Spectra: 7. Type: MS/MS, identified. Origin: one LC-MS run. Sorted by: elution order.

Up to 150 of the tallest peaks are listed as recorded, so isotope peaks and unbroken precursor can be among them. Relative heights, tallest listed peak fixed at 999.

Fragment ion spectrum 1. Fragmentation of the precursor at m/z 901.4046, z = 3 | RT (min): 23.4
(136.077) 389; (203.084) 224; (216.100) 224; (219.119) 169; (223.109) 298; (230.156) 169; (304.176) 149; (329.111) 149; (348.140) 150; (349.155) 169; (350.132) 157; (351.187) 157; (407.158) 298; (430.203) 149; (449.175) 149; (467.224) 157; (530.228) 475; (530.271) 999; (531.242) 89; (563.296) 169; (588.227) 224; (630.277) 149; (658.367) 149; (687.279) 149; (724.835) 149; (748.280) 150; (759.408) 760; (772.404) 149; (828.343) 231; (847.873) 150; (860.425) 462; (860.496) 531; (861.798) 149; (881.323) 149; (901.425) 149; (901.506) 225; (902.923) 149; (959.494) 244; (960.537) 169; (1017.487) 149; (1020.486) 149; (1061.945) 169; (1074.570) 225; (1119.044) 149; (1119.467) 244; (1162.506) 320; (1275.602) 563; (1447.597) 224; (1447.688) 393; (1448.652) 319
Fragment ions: 136.077 is Y immonium, 216.100 is b3, 230.156 is int TK, 304.176 is y2, 530.271 is y4, 658.367 is y5, 759.408 is y6, 860.425 is y7, 959.494 is y8, 1074.570 is y9, 1119.044 is y20^2+, 1162.506 is y21^2+, 1275.602 is y11, 1447.688 is y13
Possible identities:
1) AGSYSDSNVQM(ox)VGDNSDVTTKPEER [90%]
Mods: oxidation on M11 | Chemical formula: C108H172N32O47S | Matched intensity: 42% | Bonds covered: 12 of 24 | Measured neutral mass: 2701.192 Da

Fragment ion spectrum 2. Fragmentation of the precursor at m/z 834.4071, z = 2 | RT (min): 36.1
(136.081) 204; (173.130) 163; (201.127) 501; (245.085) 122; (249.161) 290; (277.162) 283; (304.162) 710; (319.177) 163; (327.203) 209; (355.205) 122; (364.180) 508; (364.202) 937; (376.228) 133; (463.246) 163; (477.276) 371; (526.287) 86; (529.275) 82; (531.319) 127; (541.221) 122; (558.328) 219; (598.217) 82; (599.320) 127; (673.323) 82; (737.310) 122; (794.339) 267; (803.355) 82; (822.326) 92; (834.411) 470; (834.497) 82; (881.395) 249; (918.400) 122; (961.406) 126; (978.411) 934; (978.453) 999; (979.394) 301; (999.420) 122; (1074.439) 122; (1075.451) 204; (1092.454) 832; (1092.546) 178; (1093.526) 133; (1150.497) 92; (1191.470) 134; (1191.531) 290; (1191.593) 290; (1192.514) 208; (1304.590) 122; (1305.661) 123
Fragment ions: 173.130 is a2, 201.127 is b2, 304.162 is y2, 327.203 is int LVN, 364.180 is b3, 477.276 is b4, 558.328 is b5-H2O, 737.310 is y7, 794.339 is y8, 881.395 is y9, 961.406 is y10-NH3, 978.411 is y10, 1074.439 is y11-H2O, 1075.451 is y11-NH3, 1092.454 is y11, 1191.531 is y12, 1192.514 is y12 M+1, 1304.590 is y13
Possible identities:
1) TVYLVNPSGGGGFDER [99%]
Mods: none | Chemical formula: C73H110N20O25 | Matched intensity: 49% | Bonds covered: 9 of 15 | Measured neutral mass: 1666.800 Da

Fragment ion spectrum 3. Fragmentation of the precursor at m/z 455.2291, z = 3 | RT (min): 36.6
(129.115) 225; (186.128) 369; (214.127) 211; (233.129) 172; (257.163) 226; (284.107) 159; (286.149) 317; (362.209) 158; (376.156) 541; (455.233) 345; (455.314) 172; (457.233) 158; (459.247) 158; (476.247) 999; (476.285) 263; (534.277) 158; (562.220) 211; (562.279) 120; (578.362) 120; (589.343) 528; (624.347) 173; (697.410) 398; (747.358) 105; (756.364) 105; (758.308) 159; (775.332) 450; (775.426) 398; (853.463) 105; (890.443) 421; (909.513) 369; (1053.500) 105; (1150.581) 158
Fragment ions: 186.128 is a2, 214.127 is b2, 257.163 is y2-H2O, 362.209 is y3, 376.156 is int PYD, 455.233 is prec^3+, 476.247 is y4, 589.343 is y5, 747.358 is a6, 758.308 is b6-NH3, 775.332 is b6, 775.426 is y6, 890.443 is y7, 1053.500 is y8, 1150.581 is y9
Possible identities:
1) NVPYDWINSQK [99%]
Mods: none | Chemical formula: C62H90N16O19 | Matched intensity: 60% | Bonds covered: 7 of 10 | Measured neutral mass: 1362.665 Da

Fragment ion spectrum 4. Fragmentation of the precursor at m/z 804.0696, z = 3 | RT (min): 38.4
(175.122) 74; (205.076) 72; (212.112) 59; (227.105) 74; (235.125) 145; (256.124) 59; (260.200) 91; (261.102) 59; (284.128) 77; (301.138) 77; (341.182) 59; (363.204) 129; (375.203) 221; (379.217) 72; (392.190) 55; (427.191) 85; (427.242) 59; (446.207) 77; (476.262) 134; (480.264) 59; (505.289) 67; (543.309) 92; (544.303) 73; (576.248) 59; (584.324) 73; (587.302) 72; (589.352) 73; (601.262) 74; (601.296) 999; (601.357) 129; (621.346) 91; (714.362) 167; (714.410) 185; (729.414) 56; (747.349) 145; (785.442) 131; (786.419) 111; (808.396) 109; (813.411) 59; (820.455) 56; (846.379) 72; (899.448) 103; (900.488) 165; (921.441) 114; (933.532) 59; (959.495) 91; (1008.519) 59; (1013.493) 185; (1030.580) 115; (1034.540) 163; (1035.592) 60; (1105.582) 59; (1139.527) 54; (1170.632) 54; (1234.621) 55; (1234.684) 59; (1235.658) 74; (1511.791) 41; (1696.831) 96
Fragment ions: 175.122 is y1, 227.105 is int PE, 375.203 is y3, 446.207 is b4, 476.262 is int LQPH, 544.303 is b10-H2O^2+, 589.352 is int PHQII, 601.296 is y5, 714.362 is y6, 747.349 is b13-H2O^2+, 785.442 is y7, 808.396 is b7, 813.411 is b14^2+, 899.448 is y8, 921.441 is b8, 1013.493 is y9, 1034.540 is b9, 1105.582 is b10, 1170.632 is b11-CH4SO, 1234.621 is b11, 1511.791 is b13, 1696.831 is b15
Possible identities:
1) GM(ox)LQPHQIIAEYNNAIPEAER [99%]
Mods: oxidation on M2 | Chemical formula: C104H164N30O34S | Matched intensity: 51% | Bonds covered: 13 of 20 | Measured neutral mass: 2409.187 Da

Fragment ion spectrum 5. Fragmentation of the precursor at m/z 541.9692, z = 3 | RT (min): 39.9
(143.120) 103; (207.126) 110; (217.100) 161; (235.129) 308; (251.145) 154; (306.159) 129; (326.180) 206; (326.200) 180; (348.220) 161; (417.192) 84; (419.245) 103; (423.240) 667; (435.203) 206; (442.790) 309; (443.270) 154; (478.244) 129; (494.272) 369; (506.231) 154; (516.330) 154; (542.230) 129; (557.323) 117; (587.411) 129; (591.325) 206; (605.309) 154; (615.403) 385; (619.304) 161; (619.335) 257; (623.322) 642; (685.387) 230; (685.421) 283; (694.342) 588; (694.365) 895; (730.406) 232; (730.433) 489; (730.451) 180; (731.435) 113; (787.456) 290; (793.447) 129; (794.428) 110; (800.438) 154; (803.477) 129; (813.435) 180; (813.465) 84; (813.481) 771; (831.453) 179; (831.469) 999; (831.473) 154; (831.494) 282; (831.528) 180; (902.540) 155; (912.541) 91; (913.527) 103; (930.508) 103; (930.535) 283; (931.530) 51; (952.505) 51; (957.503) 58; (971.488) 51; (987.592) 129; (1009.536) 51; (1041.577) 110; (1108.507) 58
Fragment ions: 306.159 is int APH, 326.180 is y3, 419.245 is int APHI, 423.240 is y4, 435.203 is int EAPH, 494.272 is y5, 516.330 is b4, 557.323 is b10-NH3^2+, 587.411 is a5, 605.309 is y6-H2O, 615.403 is b5, 619.304 is y12-H2O^2+, 623.322 is y6, 694.342 is y7, 730.433 is b6, 731.435 is b6 M+1, 793.447 is y8, 803.477 is a7, 813.465 is b7-H2O, 831.473 is b7, 902.540 is a8, 912.541 is b8-H2O, 913.527 is b8-NH3, 930.535 is b8, 931.530 is b8 M+1, 1009.536 is y10
Possible identities:
1) VRIFVDTVAEAPHIG [99%]
Mods: none | Chemical formula: C74H118N20O21 | Matched intensity: 42% | Bonds covered: 9 of 14 | Taxon: Zea mays | Measured neutral mass: 1622.886 Da

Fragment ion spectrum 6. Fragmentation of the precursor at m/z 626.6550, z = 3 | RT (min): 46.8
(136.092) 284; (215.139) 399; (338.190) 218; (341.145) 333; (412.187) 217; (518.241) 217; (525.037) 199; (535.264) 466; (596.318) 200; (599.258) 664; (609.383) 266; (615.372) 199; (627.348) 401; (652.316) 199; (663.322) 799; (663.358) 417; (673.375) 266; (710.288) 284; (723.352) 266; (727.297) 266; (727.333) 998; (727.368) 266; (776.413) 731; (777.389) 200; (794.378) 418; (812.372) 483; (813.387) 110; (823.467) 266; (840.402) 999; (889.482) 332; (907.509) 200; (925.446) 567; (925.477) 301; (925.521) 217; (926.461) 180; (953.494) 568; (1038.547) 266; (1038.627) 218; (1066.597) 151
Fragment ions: 215.139 is a2, 338.190 is y2, 341.145 is int PQD, 412.187 is y6-NH3^2+, 535.264 is y4-CH4SO, 596.318 is y10-NH3^2+, 599.258 is y4, 652.316 is b6-H2O, 663.322 is y5-CH4SO, 710.288 is y5-NH3, 723.352 is b7-H2O, 727.333 is y5, 776.413 is y6-CH4SO, 794.378 is b8-H2O, 812.372 is b8, 813.387 is b8 M+1, 840.402 is y6, 925.477 is b9, 953.494 is y7, 1038.547 is b10, 1066.597 is y8
Possible identities:
1) ELSPQDAALLIQM(ox)NYR [90%]
Mods: oxidation on M13 | Chemical formula: C81H132N22O27S | Matched intensity: 65% | Bonds covered: 6 of 15 | Measured neutral mass: 1876.943 Da

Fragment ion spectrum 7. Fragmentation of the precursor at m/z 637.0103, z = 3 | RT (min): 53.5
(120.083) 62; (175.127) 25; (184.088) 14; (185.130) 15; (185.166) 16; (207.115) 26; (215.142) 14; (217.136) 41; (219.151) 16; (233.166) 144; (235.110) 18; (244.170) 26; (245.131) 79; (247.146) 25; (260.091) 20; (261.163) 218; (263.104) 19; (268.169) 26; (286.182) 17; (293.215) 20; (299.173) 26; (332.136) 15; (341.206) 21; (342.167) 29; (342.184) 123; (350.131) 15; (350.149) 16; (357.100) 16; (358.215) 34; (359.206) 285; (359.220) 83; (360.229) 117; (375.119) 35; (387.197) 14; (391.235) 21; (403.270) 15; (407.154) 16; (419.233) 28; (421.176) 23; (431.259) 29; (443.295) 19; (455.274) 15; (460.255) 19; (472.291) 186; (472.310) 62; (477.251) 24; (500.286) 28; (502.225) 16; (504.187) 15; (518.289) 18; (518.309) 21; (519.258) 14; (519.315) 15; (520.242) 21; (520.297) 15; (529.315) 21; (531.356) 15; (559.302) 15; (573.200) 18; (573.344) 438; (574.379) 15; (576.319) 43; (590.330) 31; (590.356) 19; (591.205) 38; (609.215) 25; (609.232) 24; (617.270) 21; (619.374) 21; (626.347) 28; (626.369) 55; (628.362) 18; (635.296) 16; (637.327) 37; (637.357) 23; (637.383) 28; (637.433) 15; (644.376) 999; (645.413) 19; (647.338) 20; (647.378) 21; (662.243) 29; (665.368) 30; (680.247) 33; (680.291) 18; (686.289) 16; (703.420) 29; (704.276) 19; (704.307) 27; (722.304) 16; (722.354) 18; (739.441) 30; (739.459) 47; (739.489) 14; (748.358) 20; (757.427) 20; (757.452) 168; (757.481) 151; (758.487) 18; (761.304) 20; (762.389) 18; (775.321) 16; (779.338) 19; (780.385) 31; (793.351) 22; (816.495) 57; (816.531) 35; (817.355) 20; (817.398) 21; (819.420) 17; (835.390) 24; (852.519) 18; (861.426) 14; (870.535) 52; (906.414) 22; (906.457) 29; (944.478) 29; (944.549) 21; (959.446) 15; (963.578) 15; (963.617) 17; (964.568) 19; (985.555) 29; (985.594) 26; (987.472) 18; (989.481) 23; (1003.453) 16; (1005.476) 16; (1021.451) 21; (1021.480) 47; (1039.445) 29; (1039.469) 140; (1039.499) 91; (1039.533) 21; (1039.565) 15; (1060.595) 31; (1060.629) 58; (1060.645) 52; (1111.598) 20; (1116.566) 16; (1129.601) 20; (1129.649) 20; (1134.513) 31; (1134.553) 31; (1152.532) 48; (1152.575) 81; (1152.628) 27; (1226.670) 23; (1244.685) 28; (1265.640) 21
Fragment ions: 120.083 is F immonium, 185.130 is int IA, 207.115 is int SF-CO, 215.142 is int TL, 219.151 is int FV-CO, 233.166 is a2, 235.110 is int SF, 245.131 is y2-NH3, 247.146 is int FV, 260.091 is int DGS, 261.163 is b2, 263.104 is int FD, 268.169 is int IAT-H2O, 286.182 is int IAT, 341.206 is y3-H2O, 342.184 is y3-NH3, 350.131 is int SFD, 359.206 is y3, 360.229 is b3, 375.119 is int DGSD, 403.270 is a4, 407.154 is int SFDG, 421.176 is int ASFD, 431.259 is b4, 455.274 is y4-NH3, 472.291 is y4, 500.286 is b5-H2O, 518.309 is b5, 519.315 is b5 M+1, 573.344 is y5, 626.369 is y6-H2O, 644.376 is y6, 647.338 is b6-H2O, 665.368 is b6, 739.441 is y7-H2O, 757.452 is y7, 762.389 is b7-H2O, 780.385 is b7, 819.420 is b8-H2O, 852.519 is y8-H2O, 870.535 is y8, 906.457 is b9-H2O, 985.555 is y9, 1021.451 is b10-H2O, 1039.469 is b10, 1111.598 is y11-H2O, 1129.601 is y11, 1134.553 is b11-H2O, 1152.575 is b11, 1226.670 is y12-H2O, 1244.685 is y12, 1265.640 is b12
Possible identities:
1) LFVASFDGSDLIATLPSR [99%]
Mods: none | Chemical formula: C87H137N21O27 | Matched intensity: 60% | Bonds covered: 13 of 17 | Measured neutral mass: 1908.009 Da

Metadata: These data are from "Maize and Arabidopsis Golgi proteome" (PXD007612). Species in the dataset: Arabidopsis thaliana and Zea mays. The study compares the proteomes of ER and Golgi membranes isolated by flotation centrifugation from etiolated maize coleoptiles and young Arabidopsis leaves, focusing on cell wall synthesis enzymes. Maize Golgi membranes were further separated by free-flow electrophoresis into fractions to examine how the proteins are distributed across them. Sucrose-gradient flotation centrifugation of membranes, optional free-flow electrophoresis fractionation, acetone precipitation, overnight trypsin digestion; nanoLC on C18 ChromXP trap and analytical columns (120 min) coupled to a TripleTOF 5600 plus. Proteins were subjected to digestion with trypsin. Instrument: TripleTOF 5600.